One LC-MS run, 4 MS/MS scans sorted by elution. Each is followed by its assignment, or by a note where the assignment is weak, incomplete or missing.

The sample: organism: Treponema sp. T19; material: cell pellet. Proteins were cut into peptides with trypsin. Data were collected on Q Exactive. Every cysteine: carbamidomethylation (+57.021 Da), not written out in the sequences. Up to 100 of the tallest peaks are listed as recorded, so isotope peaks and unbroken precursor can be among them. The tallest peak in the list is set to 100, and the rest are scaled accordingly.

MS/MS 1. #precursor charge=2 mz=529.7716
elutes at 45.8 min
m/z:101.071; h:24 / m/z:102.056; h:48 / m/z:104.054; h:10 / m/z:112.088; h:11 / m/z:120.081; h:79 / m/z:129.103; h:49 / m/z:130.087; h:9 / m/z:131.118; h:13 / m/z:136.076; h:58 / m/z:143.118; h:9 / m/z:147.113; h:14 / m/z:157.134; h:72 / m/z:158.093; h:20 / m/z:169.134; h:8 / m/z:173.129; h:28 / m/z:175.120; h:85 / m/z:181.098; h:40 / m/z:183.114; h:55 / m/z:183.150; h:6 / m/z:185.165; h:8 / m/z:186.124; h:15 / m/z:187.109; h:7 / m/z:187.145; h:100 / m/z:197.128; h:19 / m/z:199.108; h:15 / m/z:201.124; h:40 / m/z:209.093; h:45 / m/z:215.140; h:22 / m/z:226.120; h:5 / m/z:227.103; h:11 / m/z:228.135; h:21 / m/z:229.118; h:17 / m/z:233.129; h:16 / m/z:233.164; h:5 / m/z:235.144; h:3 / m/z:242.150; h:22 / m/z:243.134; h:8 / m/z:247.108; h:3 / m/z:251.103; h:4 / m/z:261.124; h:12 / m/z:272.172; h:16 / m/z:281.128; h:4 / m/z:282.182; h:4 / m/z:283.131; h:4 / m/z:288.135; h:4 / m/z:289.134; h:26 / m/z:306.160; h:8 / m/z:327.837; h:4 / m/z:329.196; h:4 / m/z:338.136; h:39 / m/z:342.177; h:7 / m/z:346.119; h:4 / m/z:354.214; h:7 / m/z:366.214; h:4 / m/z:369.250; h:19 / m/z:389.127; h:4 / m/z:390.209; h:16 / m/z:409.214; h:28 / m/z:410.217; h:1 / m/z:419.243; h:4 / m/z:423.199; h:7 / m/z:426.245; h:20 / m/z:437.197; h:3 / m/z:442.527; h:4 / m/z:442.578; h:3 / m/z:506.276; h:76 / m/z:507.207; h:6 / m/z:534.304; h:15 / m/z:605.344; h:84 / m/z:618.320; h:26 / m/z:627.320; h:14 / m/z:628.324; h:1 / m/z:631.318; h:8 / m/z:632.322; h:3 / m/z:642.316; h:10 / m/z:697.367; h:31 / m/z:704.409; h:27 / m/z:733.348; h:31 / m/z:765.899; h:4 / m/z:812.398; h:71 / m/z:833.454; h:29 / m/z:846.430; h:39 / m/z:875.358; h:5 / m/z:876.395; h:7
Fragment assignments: no ion series assigned
Leading candidate: unidentified
Measured neutral mass: 1057.529 Da

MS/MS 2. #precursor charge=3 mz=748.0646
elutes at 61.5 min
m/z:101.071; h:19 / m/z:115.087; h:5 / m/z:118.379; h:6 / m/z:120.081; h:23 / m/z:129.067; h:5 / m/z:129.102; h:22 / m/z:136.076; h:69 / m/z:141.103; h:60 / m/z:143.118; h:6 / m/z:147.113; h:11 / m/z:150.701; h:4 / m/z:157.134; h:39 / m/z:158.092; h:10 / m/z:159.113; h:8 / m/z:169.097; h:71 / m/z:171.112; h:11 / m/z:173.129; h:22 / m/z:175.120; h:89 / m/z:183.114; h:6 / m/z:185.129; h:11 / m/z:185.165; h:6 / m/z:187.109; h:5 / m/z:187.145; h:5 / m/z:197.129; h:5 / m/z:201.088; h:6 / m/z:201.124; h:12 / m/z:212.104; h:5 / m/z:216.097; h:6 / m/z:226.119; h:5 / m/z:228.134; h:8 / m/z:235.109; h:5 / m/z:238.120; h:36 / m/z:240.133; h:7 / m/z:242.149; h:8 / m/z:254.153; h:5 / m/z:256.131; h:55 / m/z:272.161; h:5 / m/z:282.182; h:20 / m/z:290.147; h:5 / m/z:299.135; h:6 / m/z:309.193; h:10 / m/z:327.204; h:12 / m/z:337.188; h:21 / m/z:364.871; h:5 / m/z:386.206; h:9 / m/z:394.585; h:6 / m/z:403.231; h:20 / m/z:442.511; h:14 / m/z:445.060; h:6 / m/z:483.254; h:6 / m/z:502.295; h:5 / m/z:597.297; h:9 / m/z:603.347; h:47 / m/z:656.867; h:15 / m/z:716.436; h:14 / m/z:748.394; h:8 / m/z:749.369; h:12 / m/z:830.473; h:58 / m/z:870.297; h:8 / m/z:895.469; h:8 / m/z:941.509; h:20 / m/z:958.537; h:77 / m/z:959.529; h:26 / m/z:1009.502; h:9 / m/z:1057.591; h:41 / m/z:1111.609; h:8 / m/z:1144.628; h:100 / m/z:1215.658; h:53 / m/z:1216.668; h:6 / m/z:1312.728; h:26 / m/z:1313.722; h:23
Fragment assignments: no ion series assigned
Leading candidate: unassigned
Measured neutral mass: 2241.172 Da
A peptide near this m/z would explain some peaks: ALPASVQNITVLDR, 2+, precursor 748.93. Ions: y1 175.120, b2 185.129, b3 282.182, y2 290.147, y3 403.231, y4 502.295, y5 603.347, y7 830.473, y8 958.537, y10 1144.628, y12 1312.728

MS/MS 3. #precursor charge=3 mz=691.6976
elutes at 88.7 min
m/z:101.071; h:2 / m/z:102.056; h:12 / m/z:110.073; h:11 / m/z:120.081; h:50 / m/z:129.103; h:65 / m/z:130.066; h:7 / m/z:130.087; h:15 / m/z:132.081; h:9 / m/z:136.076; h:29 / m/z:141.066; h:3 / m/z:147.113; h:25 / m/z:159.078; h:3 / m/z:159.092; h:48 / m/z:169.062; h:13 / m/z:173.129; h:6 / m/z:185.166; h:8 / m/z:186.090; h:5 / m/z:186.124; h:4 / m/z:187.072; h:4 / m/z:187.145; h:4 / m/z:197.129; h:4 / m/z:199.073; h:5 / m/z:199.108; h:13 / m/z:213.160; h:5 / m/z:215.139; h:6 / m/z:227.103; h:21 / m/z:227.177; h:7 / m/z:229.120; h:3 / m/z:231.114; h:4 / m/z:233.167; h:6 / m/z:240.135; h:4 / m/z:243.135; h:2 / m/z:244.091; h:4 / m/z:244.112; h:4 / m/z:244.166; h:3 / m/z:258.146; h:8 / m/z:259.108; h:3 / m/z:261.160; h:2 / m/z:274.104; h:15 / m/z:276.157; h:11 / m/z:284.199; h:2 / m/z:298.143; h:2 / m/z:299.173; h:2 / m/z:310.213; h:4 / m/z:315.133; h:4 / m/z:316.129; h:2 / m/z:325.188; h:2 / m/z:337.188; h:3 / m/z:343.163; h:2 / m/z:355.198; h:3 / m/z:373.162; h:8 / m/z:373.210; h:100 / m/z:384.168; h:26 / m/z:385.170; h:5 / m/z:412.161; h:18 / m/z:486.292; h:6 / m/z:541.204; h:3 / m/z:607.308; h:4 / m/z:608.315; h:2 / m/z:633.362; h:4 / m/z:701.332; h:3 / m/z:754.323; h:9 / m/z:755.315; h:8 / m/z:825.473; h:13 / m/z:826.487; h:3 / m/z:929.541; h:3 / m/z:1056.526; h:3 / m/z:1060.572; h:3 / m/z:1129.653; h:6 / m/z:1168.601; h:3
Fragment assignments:
| m/z | ion |
|---|---|
| 147.113 | y1 +K |
| 276.157 | y2 +E |
| 373.210 | y3 +P |
| 486.292 | y4 +I |
| 633.362 | y5 +F |
| 1060.572 | y9 |
| 187.072 | b2 +EG |
| 244.091 | b3 +G |
| 129.103 | y1-H2O |
| 130.087 | y1-NH3 |
| 258.146 | y2-H2O |
| 355.198 | y3-H2O |
| 169.062 | b2-H2O |
| 412.161 | b4-H2O |
| 541.204 | b5-H2O |
| 754.323 | b7-H2O |
| 102.056 | a1 |
| 159.078 | a2 |
| 186.090 | NA internal |
| 199.108 | PE-CO internal |
| 215.139 | IE-CO internal |
| 227.103 | PE internal |
| 233.167 | LF-CO internal |
| 243.135 | IE internal |
| 261.160 | LF internal |
| 299.173 | NAL internal |
| 315.133 | ENA internal |
| 316.129 | WE internal |
| 343.163 | ENV internal |
| 120.081 | imm(F) |
| 159.092 | imm(W) |
Leading candidate: EGGWENVKIENALFIPEK, strong, 90%
Modifications: none
Precursor error: +6.3 ppm
Cleavages seen: 8 of 17
Measured neutral mass: 2072.071 Da
Stretches of unproven order: E1-G2, W4-I9, E10-L13

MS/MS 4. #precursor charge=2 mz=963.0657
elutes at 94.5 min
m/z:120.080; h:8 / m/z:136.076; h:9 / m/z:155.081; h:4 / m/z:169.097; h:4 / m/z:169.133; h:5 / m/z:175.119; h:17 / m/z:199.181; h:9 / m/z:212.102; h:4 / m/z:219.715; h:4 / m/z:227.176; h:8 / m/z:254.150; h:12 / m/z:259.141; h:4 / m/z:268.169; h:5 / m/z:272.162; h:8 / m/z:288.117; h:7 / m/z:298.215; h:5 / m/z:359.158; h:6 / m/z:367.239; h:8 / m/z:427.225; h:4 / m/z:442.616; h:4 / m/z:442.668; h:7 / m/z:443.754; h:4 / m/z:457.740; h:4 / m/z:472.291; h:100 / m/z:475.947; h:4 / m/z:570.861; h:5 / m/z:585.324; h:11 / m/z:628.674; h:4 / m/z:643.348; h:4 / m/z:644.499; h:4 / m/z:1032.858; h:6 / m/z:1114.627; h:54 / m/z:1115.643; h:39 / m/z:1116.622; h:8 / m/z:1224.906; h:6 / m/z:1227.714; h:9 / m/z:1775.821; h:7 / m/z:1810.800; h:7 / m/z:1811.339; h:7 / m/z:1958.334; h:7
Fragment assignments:
| m/z | ion |
|---|---|
| 175.119 | y1 +R |
| 472.291 | y4 +PVT |
| 1114.627 | y10 |
| 1227.714 | y11 +L |
| 227.176 | b2 +LI |
| 298.215 | b3 +A |
| 585.324 | b6 +ESA |
| 259.141 | y2-NH3 |
| 199.181 | a2 |
| 169.097 | PA internal |
| 254.150 | SAL-H2O internal |
| 272.162 | SAL internal |
| 359.158 | AESA internal |
| 643.348 | PAVFLD internal |
| 120.080 | imm(F) |
Leading candidate: LIAESALLPAVFLDPVTR, strong, 90%
Modifications: none
Precursor error: +7.0 ppm
Cleavages seen: 7 of 17
Measured neutral mass: 1924.117 Da
Stretches of unproven order: E4-A6, P9-D14, P15-T17